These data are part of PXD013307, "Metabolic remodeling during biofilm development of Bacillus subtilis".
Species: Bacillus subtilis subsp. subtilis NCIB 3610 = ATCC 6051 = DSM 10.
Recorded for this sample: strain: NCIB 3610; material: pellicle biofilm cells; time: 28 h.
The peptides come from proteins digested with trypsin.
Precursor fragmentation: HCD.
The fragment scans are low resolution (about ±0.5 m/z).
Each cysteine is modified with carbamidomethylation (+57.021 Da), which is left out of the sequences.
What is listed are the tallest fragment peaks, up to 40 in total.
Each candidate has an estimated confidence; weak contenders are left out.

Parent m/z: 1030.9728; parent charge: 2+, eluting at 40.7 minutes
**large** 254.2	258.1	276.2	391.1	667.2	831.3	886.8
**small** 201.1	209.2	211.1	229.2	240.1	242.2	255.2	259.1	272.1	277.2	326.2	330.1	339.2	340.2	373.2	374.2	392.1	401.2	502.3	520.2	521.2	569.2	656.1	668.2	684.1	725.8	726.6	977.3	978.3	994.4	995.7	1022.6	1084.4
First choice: ATVEPLKDDDFYFEDEK, 0.99
Calculated monoisotopic mass: 2059.9262 Da | Mass error: +2.3 ppm | Share of listed intensity explained: 61% | Bond coverage: 8 of 16 | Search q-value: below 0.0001 | Protein's organism: Bacillus subtilis | Observed mass: 2059.931 Da | Stretches of unproven order: A1-V3, P5-L6, K7-D10, F11-Y12, E16-K17
Assigned peaks: y13(2+) (831.3) | b3-18 (254.2) | y2-18 (258.1) | y2 (276.2) | y3 (391.1) | y5 (667.2) | y4 (520.2) | y11(2+) (725.8) | b4 (401.2) | y5 13C (668.2) | y7 (977.3) | a4 or y3-18 (373.2) | b3 (272.1) | y4-18 (502.3) | b10 (1084.4)